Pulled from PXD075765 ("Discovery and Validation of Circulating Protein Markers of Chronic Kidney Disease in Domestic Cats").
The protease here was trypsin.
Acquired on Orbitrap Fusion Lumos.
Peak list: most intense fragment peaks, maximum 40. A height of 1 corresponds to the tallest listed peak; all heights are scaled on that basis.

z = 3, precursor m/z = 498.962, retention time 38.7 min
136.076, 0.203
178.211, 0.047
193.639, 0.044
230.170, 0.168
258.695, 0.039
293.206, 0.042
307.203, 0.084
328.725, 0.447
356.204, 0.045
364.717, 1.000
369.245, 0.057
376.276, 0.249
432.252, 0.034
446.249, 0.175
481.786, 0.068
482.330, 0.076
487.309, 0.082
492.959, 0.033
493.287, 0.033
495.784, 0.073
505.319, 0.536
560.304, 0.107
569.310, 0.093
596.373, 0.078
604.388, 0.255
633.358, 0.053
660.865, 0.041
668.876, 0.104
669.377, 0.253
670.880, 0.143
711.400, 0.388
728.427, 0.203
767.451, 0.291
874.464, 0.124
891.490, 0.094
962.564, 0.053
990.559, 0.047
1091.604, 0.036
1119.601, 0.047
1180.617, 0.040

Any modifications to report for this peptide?
Yes. Modification list: a TMT 6/10/11-plex tag on the N-terminus and a TMT 6/10/11-plex tag on K8.

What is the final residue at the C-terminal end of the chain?
K (lysine).

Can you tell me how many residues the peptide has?
It contains 8 residues.

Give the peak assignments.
{"376.28": "y1", "505.32": "y2", "604.39": "y3", "767.45": "y4", "193.64": "b1^2", "307.20": "b3^2", "728.43": "b4", "364.72": "b4^2", "891.49": "b5", "446.25": "b5^2", "990.56": "b6", "495.78": "b6^2", "1119.60": "b7", "560.30": "b7^2", "487.31": "y2-18", "1091.60": "y7-18", "482.33": "b2-17", "596.37": "b3-17", "711.40": "b4-17", "356.20": "b4-17^2", "874.46": "b5-17", "962.56": "a6", "492.96": "p-18^3", "493.29": "p-17^3", "136.08": "immonium Y", "230.17": "cleaved tag"}

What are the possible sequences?
* [TMT6plex]-RINDYVEK[TMT6plex]	almost certain, 99%

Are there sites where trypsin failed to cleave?
The missed-cleavage count is 1, with no cut after R1.

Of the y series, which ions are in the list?
y1, y2, y3 and y4.